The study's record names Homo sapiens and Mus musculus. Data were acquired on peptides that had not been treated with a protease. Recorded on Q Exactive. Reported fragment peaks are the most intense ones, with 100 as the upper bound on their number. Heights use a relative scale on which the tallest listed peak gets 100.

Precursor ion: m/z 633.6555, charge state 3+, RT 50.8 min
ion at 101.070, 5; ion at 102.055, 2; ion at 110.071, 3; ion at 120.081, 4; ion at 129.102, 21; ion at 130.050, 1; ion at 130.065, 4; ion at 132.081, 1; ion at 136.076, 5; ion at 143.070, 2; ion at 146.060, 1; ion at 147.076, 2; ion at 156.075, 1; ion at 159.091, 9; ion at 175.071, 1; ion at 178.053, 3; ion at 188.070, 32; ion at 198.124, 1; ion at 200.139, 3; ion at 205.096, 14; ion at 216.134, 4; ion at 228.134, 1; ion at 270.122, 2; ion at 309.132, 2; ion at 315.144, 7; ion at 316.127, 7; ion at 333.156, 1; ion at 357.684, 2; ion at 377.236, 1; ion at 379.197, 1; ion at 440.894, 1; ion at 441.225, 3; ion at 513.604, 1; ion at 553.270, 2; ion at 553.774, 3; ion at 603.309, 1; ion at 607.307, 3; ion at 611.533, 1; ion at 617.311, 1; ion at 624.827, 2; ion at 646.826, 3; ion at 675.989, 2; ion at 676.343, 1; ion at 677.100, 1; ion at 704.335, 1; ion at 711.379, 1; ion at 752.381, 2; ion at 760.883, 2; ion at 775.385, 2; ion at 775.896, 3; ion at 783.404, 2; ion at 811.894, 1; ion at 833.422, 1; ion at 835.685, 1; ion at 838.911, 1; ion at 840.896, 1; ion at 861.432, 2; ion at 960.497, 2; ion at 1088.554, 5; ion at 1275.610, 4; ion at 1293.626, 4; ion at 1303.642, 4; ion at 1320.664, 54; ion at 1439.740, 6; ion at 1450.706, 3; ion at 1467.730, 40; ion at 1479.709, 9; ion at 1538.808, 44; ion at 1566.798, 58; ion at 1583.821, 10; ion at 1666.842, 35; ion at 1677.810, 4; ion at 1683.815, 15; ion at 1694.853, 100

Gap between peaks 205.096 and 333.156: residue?
The step is 128.060; glutamine (Q) has residue mass 128.059 and matches it.

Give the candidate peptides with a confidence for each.
SKYLDSRRAQDFVQW - 99%

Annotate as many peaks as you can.
y1 (205.096), y2 (333.156), y9 2+ (603.309), y10 2+ (646.826), y11 2+ (704.335), y12 2+ (760.883), y13 (1683.815), b2 (216.134), b3 (379.197), b5 (607.307), b11 (1320.664), b12 (1467.730), b13 (1566.798), b14 (1694.853), y2-H2O (315.144), y2-NH3 (316.127), y10-NH3 (1275.610), b2-H2O (198.124), b11-NH3 (1303.642), b12-NH3 (1450.706), b13-NH3 2+ (775.385), a12 (1439.740), a13 (1538.808), int(VQ-CO) (200.139), int(VQ) (228.134), immonium Q (101.070), immonium F (120.081), immonium Y (136.076), immonium W (159.091)

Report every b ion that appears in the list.
b2, b3, b5, b11, b12, b13 and b14.

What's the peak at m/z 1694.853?
m/z 1694.853 is labelled b14, which refers to the first 14 residues (SKYLDSRRAQDFVQ), charge 1+.

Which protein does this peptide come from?
Pro-glucagon (GCG, P01275, Homo sapiens), residues 63 to 77; the same sequence is also encoded elsewhere (other genes: 1).

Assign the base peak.
The identity of the m/z 1694.853 peak is b14: the first 14 residues (SKYLDSRRAQDFVQ), charge 1+.